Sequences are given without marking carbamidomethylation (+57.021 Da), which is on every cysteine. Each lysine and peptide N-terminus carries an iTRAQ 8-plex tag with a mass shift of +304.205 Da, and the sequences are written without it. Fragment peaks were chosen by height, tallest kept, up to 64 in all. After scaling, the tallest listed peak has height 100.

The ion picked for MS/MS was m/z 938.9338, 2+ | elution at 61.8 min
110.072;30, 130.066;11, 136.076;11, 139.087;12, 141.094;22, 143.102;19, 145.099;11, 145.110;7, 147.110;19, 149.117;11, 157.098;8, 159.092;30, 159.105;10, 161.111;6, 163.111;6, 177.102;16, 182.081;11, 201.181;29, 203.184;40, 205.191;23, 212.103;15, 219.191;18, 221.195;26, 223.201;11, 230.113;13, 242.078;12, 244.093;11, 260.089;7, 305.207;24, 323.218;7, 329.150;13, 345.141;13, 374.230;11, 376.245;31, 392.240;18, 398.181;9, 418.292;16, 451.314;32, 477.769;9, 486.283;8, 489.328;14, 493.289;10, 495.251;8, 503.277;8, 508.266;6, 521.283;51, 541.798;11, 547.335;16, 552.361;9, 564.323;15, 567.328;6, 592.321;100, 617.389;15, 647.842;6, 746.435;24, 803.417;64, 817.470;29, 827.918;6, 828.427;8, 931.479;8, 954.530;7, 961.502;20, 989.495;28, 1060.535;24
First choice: SEAPNWATQDSGFY
Certainty: secure
Other candidates: none
Mods: only the fixed ones
Share of listed intensity explained: 39%
Backbone bonds with an ion: 8 of 13
Protein match: Eukaryotic translation initiation factor 3 subunit E (EIF3E, A0A8D0PRP9)
Organism: Sus scrofa
Measured neutral mass: 1875.853 Da
Residues the ladder does not order: P4-N5, T8-G12
Fragment ions: 182.081: y1 | 329.150: y2 | 392.240: b1 | 521.283: b2 | 592.321: b3 | 803.417: b5 | 989.495: b6 | 1060.535: b7 | 503.277: b2-H2O | 493.289: a2 | 564.323: a3 | 961.502: a6 | 242.078: int. DSG-H2O | 260.089: int. DSG | 345.141: int. TQD | 398.181: int. PNW | 136.076: Y immonium | 159.092: W immonium

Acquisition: Taxon: Sus scrofa domesticus. Sample conditions: run type: fraction series; strain: Duroc x Landrace x Large White crossbred; material: longissimus dorsi skeletal muscle; multiplexed diets: control (1.31% lysine), lysine deficiency (0.83% lysine), lysine rescue, pooled reference; fraction: 10. enzyme=trypsin. The peptide ions were fragmented by HCD; the mass spectrometer was Orbitrap Fusion.